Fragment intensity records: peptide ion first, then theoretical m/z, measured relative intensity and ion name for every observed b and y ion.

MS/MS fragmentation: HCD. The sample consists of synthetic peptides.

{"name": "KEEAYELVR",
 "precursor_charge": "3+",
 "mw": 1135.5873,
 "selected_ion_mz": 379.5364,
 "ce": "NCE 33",
 "peaks": [[175.119, 96, "y1"], [194.139, 5, "y3++"], [258.145, 18, "b2"], [274.187, 63, "y2"], [387.187, 12, "b3"], [387.271, 100, "y3"], [458.225, 40, "b4"], [516.314, 58, "y4"], [621.288, 16, "b5"], [679.377, 6, "y5"], [750.330, 5, "b6"]]}

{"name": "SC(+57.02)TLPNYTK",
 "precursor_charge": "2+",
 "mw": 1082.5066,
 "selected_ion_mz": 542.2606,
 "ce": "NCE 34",
 "peaks": [[147.113, 6, "y1"], [248.070, 21, "b2"], [248.160, 5, "y2"], [311.663, 5, "y5++"], [349.118, 11, "b3"], [368.205, 1, "y6++"], [411.224, 10, "y3"], [498.745, 1, "y8++"], [525.267, 7, "y4"], [622.320, 100, "y5"], [735.404, 20, "y6"], [836.361, 1, "b7"], [836.451, 41, "y7"]]}

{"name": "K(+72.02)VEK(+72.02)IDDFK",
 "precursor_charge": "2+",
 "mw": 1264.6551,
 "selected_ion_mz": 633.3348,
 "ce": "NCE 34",
 "peaks": [[147.113, 88, "y1"], [294.181, 69, "y2"], [300.192, 41, "b2"], [409.208, 30, "y3"], [429.234, 25, "b3"], [524.235, 39, "y4"], [629.350, 14, "b4"], [637.319, 46, "y5"], [837.435, 30, "y6"], [966.478, 100, "y7"], [1065.546, 33, "y8"]]}

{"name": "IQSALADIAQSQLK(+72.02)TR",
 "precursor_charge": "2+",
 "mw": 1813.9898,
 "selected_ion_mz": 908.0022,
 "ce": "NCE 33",
 "peaks": [[175.119, 15, "y1"], [242.150, 47, "b2"], [276.167, 14, "y2"], [329.182, 19, "b3"], [400.219, 25, "b4"], [476.283, 17, "y3"], [513.303, 5, "b5"], [584.340, 2, "b6"], [589.367, 11, "y4"], [699.367, 10, "b7"], [717.425, 11, "y5"], [804.457, 38, "y6"], [812.451, 2, "b8"], [932.516, 43, "y7"], [1003.553, 100, "y8"], [1116.637, 49, "y9"], [1231.664, 72, "y10"], [1302.701, 96, "y11"], [1415.785, 41, "y12"], [1486.822, 14, "y13"], [1573.854, 53, "y14"]]}

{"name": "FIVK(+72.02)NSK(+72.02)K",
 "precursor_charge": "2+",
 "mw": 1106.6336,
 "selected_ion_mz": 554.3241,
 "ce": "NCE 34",
 "peaks": [[147.113, 15, "y1"], [261.160, 32, "b2"], [347.229, 11, "y2"], [424.248, 11, "y6++"], [434.261, 15, "y3"], [480.790, 2, "y7++"], [548.304, 34, "y4"], [748.420, 50, "y5"], [847.488, 100, "y6"], [960.572, 8, "y7"]]}